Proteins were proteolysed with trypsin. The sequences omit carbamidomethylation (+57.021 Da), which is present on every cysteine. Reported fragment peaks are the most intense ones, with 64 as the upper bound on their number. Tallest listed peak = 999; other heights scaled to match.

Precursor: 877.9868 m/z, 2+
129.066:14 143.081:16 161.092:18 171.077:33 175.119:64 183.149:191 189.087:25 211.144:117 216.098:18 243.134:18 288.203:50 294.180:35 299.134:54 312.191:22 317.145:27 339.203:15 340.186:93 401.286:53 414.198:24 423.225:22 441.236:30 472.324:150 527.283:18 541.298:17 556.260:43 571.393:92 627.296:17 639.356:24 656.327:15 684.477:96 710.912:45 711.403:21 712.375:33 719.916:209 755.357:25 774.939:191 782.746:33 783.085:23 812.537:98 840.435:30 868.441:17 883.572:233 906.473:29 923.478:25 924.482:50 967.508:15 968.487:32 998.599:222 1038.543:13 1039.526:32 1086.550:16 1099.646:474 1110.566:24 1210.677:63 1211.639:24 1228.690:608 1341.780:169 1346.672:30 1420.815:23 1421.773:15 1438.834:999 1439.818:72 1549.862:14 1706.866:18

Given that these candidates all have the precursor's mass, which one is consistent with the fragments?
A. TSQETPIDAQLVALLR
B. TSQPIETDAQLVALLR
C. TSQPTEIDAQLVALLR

B, which is TSQPIETDAQLVALLR.

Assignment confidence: 99%
Peaks accounted for: y1 (175.119) | y2 (288.203) | y3 (401.286) | y4 (472.324) | y5 (571.393) | y6 (684.477) | y7 (812.537) | y8 (883.572) | y9 (998.599) | y10 (1099.646) | y11 (1228.690) | y12 (1341.780) | y13 (1438.834) | y13++ (719.916) | b2 (189.087) | b3 (317.145) | b4 (414.198) | b5 (527.283) | b6 (656.327) | y11-H2O (1210.677) | y13-H2O (1420.815) | y13-H2O++ (710.912) | y13-NH3++ (711.403) | y14-NH3 (1549.862) | y14-H2O++ (774.939) | b2-H2O (171.077) | b3-H2O (299.134) | a2 (161.092) | internal PI-CO (183.149) | internal PI (211.144) | internal SQ (216.098) | internal IE (243.134) | internal QPI (339.203) | internal PIE (340.186) | internal PIET (441.236) | internal PIETD (556.260) | internal PIETDA (627.296)
Likely also present: WVPPFPTVPSTPLTAAQQSEHALR, 3+, precursor 877.46. Ions: y6 (712.375) | y7 (840.435) | y8 (968.487) | y9 (1039.526) | y10 (1110.566)